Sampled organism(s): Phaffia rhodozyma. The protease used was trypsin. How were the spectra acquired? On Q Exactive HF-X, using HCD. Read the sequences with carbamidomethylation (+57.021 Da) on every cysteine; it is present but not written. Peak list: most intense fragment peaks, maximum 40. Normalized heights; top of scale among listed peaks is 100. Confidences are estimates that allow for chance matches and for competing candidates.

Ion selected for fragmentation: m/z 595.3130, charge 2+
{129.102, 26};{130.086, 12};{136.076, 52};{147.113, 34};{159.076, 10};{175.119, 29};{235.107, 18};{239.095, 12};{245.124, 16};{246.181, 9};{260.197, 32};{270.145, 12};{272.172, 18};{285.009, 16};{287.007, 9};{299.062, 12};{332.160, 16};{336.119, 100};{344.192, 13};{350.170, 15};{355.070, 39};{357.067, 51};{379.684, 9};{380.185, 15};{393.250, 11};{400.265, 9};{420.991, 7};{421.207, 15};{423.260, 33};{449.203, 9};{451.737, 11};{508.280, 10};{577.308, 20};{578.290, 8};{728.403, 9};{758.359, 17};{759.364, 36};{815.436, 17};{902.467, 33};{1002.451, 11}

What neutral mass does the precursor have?
The expression (m/z − 1.00728) × 2 evaluates to 1188.611 Da.

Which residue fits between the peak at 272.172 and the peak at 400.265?
Observed 128.093, residue mass 128.095, matched to lysine (K).

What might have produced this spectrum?
1) SSLSSDNVKPR (confidence 0.99)

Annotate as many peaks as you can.
175.12 is y1, 270.15 is b3-H2O, 272.17 is y2, 400.27 is y3, 451.74 is y8++, 508.28 is y9++, 728.40 is y6, 815.44 is y7, 902.47 is y8

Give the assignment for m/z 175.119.
Ion: y1. m/z: 175.119. Corresponds to the last residue (R), charge 1+.

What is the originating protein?
Elongator complex protein 4 (A0A0F7SVI8), residues 474 to 484.